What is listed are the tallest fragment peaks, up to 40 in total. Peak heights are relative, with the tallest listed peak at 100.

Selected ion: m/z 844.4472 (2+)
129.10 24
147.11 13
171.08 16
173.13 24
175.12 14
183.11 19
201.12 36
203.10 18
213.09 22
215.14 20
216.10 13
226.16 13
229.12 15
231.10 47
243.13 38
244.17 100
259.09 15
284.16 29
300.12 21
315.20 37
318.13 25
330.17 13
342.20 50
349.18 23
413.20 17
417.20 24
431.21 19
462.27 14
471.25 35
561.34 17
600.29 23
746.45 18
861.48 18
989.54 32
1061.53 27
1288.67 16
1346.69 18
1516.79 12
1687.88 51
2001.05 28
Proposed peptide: [Formyl]-TIVEEVQDGKVISSR
Estimated probability: 85%
Could also be: none in contention
Elemental formula: C71H122N20O27
Explained intensity: 37%
Bonds covered: 11 of 14
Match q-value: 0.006
Measured neutral mass: 1686.880 Da
Annotation:
175.12  y_1
215.14  a_2
243.13  b_2
342.20  b_3
349.18  y_3
462.27  y_4
471.25  b_4
561.34  y_5
600.29  b_5
746.45  y_7
861.48  y_8
989.54  y_9
1346.69  y_12
1687.88  precursor

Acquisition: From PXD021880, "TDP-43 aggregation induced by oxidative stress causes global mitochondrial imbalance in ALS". Taxonomy: Mus musculus. Protein digestion was performed with trypsin. Instrument: Q Exactive HF. Fragment peaks have been charge-reduced to 1+ wherever their charge could be determined.